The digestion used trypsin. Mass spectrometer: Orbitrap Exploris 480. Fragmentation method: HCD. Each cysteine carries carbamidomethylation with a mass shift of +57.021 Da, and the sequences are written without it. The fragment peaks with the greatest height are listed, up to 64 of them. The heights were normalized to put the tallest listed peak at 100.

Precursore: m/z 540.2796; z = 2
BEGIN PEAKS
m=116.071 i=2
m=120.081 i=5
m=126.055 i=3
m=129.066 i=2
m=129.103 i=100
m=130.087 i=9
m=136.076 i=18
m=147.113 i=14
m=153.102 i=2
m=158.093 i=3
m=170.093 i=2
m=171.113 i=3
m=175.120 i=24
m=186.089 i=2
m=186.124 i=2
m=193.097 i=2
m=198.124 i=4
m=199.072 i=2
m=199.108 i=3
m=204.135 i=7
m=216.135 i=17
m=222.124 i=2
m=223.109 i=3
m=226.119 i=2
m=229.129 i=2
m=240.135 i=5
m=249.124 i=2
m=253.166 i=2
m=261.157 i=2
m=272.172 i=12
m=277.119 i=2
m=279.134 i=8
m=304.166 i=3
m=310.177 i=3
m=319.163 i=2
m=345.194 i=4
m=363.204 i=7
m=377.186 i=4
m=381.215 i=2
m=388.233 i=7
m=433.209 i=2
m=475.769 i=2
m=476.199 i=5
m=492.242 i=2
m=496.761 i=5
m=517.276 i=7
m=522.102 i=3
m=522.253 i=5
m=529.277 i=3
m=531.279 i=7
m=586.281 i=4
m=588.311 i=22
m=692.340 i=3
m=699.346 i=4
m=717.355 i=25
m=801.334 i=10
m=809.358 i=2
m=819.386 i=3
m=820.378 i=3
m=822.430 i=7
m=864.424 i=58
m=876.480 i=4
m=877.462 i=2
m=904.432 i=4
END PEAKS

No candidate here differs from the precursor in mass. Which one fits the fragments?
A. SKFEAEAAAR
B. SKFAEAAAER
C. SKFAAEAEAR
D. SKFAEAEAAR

A, peptide SKFEAEAAAR. Looking at matched b and y ions, we get 10 for A, 8 for B, 6 for C and 7 for D.

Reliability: confident
Peak annotations:
imm F 120.081
y1-NH3 158.093
y1 175.120
b2-H2O 198.124
b2-NH3 199.108
b2 216.135
y2-NH3 229.129
int(FE-CO) 249.124
int(FE) 277.119
b3-H2O 345.194
b3 363.204
y4 388.233
b4 492.242
y9++ 496.761
y5 517.276
parent-H2O++ 531.279
y6 588.311
y7-H2O 699.346
y7 717.355
y8 864.424